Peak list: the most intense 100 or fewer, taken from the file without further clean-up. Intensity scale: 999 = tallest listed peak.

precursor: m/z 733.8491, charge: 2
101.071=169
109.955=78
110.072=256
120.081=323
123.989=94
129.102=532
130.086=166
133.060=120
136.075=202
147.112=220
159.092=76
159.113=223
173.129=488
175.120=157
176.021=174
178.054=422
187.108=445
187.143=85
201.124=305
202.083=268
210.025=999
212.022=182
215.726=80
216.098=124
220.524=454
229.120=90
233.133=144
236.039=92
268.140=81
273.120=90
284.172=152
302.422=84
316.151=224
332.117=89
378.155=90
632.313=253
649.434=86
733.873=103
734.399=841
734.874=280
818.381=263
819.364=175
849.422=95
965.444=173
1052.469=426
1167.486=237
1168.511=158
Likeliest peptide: VSLDSFADYNAHK (near certain)
Modified residues: none
Chemical formula: C65H95N17O22
Calculated mass: 1465.6838 Da
Precursor mass error: -0.1 ppm
Share of listed intensity explained: 38%
Precursor neutral mass: 1465.684 Da
Annotation: y1 (147.11), y2 (284.17), y5 (632.31), y7 (818.38), y8 (965.44), y9 (1052.47), y10 (1167.49), b2 (187.11), y1-H2O (129.10), y1-NH3 (130.09), a2 (159.11), internal SLD (316.15), H immonium (110.07), F immonium (120.08), Y immonium (136.08)

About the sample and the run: Proteolysis: trypsin. Measurements were performed with Orbitrap Fusion as the instrument. The software merged each recognised isotope cluster into one peak at charge 1.